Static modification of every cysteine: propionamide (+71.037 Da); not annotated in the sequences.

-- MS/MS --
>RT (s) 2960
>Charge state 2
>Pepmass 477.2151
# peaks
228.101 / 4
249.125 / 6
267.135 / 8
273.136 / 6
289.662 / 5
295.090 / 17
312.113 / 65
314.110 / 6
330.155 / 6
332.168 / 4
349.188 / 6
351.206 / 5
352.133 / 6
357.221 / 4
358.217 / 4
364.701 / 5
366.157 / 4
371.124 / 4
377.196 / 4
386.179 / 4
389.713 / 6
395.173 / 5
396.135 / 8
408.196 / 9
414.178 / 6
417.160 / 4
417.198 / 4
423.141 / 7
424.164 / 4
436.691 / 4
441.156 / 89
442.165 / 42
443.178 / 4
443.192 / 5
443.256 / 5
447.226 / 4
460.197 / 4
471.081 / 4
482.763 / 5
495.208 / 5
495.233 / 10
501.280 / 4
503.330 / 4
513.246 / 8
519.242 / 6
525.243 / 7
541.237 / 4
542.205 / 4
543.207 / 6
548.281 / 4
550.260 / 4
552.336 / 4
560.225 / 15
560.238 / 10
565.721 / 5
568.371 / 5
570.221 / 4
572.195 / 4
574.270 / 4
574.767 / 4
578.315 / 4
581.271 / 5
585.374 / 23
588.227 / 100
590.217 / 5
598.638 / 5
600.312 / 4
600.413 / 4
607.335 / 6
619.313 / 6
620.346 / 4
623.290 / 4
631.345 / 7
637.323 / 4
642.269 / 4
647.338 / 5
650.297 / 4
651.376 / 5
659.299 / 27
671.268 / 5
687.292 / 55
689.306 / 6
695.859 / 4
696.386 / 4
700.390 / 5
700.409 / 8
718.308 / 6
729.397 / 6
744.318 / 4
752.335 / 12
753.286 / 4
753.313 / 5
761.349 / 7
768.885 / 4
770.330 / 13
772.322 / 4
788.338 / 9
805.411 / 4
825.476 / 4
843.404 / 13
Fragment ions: 267.135 -> y(2); 312.113 -> b(2); 441.156 -> b(3); 588.227 -> b(4); 687.292 -> b(5); 788.338 -> b(6); 249.125 -> y(2)-18; 423.141 -> b(3)-18; 570.221 -> b(4)-18; 770.330 -> b(6)-18; 659.299 -> a(5); 414.178 -> HEF internal; 513.246 -> HEFV internal
Likeliest peptide: CHEFVTF
How sure: 0.90
Also possible: none found
Modifications: only the fixed ones; Formula: C44H60N10O12S; Intensity explained: 43%; Cleavages seen: 5 of 6; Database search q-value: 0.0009; Measured neutral mass: 952.416 Da; Cleavage: one end was not made by the enzyme; Residues whose order the peaks leave open: C1-H2

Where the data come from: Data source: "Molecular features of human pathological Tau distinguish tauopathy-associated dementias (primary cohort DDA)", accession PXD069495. Origin (species): Homo sapiens. Pathological Tau was isolated from post-mortem brains of people with different tauopathies (Alzheimer disease, familial AD, chronic traumatic encephalopathy, corticobasal degeneration, Pick's disease, progressive supranuclear palsy, dementia with Lewy bodies) and healthy controls to map disease-specific post-translational modifications. This subset holds data-dependent acquisition runs of sarkosyl-insoluble Tau fractions from Alzheimer disease and chronic traumatic encephalopathy cases. Experimental condition: material: cerebral cortex; clinical group: chronic traumatic encephalopathy; extract: sarkosyl-insoluble fraction. For digestion, trypsin was used. Mass spectrometer: timsTOF Pro.